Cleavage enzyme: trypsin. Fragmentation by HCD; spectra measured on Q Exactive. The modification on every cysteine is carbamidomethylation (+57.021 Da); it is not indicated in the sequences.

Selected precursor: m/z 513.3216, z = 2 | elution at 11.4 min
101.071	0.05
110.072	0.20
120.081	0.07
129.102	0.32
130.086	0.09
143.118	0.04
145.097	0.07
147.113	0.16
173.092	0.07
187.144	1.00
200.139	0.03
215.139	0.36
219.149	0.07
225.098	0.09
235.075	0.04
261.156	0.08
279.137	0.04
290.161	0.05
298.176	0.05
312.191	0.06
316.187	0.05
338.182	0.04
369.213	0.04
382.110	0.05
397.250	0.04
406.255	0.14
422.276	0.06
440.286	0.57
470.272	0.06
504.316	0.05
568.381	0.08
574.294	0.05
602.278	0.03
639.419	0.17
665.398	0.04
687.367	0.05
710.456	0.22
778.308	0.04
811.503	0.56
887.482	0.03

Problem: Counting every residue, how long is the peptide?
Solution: Residues: 10.

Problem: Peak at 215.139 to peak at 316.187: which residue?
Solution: Subtraction gives 101.048, which matches the residue mass of threonine (T) (101.048).

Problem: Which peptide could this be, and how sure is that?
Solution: TLTAAKPPVK (prob. 0.99)

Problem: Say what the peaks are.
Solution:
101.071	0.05 ?
110.072	0.20 ?
120.081	0.07 ?
129.102	0.32 y1-H2O
130.086	0.09 y1-NH3
143.118	0.04 ?
145.097	0.07 internal-TA-CO
147.113	0.16 y1
173.092	0.07 internal-TA
187.144	1.00 a2
200.139	0.03 internal-AK
215.139	0.36 b2
219.149	0.07 ?
225.098	0.09 ?
235.075	0.04 ?
261.156	0.08 ?
279.137	0.04 ?
290.161	0.05 ?
298.176	0.05 b3-H2O
312.191	0.06 ?
316.187	0.05 b3
338.182	0.04 ?
369.213	0.04 b4-H2O
382.110	0.05 ?
397.250	0.04 y8-H2O 2+
406.255	0.14 y8 2+
422.276	0.06 y4-H2O
440.286	0.57 y4
470.272	0.06 ?
504.316	0.05 parent-H2O 2+
568.381	0.08 y5
574.294	0.05 ?
602.278	0.03 ?
639.419	0.17 y6
665.398	0.04 b7-H2O
687.367	0.05 ?
710.456	0.22 y7
778.308	0.04 ?
811.503	0.56 y8
887.482	0.03 ?

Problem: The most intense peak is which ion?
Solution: The m/z 187.144 peak is a2, meaning the first 2 residues (TL), charge 1+, minus CO.

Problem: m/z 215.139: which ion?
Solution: mz=215.139; ion=b2; description=the first 2 residues (TL), charge 1+